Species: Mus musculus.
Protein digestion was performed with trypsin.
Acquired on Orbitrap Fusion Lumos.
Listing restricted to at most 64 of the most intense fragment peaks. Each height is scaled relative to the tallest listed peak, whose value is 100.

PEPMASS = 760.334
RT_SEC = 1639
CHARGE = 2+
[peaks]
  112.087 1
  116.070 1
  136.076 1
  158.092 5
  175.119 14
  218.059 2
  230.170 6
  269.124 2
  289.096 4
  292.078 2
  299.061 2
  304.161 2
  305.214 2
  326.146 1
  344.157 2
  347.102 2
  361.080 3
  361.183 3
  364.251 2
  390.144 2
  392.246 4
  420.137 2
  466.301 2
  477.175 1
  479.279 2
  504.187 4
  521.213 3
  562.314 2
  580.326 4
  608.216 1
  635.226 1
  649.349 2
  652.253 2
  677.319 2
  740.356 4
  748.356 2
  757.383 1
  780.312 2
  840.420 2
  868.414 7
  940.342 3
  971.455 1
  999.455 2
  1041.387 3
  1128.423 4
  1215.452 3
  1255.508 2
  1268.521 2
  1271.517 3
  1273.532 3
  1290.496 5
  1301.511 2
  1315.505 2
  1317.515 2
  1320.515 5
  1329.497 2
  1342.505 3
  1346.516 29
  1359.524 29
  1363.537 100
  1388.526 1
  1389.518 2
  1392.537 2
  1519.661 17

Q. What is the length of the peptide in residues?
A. Residues: 10.

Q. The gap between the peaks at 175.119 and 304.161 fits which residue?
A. Gap: 129.042 | Match: glutamate (E) | Residue mass: 129.043

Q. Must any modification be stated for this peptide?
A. Yes, a TMTpro tag on the N-terminus, carbamidomethylation on C4 and carbamidomethylation on C7.

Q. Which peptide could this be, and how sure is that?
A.
1. [TMTpro]-SSTC[Carbamidomethyl]QMC[Carbamidomethyl]GER (99%)

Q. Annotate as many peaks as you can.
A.
112.087: imm R-NH3
158.092: y1-NH3
175.119: y1
304.161: y2
305.214: intact tag
344.157: y3-NH3
347.102: int C[Carbamidomethyl]GE
361.183: y3
364.251: a1
390.144: int TC[Carbamidomethyl]Q
392.246: b1
420.137: int C[Carbamidomethyl]QM
477.175: int STC[Carbamidomethyl]Q
479.279: b2
504.187: y4-NH3
521.213: y4
562.314: b3-H2O
580.326: b3
635.226: y5-NH3
652.253: y5
740.356: b4
780.312: y6
840.420: a5
868.414: b5
940.342: y7
971.455: a6
999.455: b6
1041.387: y8
1128.423: y9
1519.661: parent

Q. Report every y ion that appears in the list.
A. y1, y2, y3, y4, y5, y6, y7, y8 and y9.

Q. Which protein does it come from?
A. Tetraspanin-31 (Tspan31, Q9CQ88), residues 154 to 163.

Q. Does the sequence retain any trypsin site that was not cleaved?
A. It has none.

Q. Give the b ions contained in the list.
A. b1, b2, b3, b4, b5 and b6.